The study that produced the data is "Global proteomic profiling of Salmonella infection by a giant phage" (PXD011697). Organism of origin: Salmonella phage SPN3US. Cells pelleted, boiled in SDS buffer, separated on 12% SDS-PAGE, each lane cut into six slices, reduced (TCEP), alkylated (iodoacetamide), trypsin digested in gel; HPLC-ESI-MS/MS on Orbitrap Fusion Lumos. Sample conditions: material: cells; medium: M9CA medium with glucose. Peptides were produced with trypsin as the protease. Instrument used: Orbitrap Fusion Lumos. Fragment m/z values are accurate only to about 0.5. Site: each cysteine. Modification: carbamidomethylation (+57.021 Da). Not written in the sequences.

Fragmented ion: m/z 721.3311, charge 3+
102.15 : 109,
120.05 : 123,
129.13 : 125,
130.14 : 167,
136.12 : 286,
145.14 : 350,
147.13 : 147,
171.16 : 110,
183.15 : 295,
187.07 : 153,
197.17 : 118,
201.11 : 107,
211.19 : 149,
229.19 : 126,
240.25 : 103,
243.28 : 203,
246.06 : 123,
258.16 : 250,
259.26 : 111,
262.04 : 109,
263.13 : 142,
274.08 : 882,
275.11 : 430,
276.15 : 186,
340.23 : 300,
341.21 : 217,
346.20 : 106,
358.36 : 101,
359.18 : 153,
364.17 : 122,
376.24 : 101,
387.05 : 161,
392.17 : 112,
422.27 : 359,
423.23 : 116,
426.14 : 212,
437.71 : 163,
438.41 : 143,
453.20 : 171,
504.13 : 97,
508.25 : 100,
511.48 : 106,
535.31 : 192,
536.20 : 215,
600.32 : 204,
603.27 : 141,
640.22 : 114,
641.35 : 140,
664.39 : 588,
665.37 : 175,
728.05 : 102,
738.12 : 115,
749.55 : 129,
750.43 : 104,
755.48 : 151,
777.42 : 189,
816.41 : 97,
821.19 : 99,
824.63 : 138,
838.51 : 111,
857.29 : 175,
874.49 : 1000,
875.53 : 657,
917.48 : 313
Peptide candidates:
* SGEIDM(ox)TYNNM(ox)PIELFQK: confident, 99%
Calculated mass: 2160.9708 Da
Intensity explained: 49%
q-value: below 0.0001
Annotated peaks: 147.13 -> y1, 275.11 -> y2, 422.27 -> y3, 535.31 -> y4, 664.39 -> y5, 777.42 -> y6, 874.49 -> y7, 437.71 -> y7++, 145.14 -> b2, 274.08 -> b3, 129.13 -> y1-H2O, 258.16 -> y2-NH3, 246.06 -> a3, 359.18 -> a4, 120.05 -> Imm-F, 136.12 -> Imm-Y, 423.23 -> y3 iso1, 665.37 -> y5 iso1, 875.53 -> y7 iso1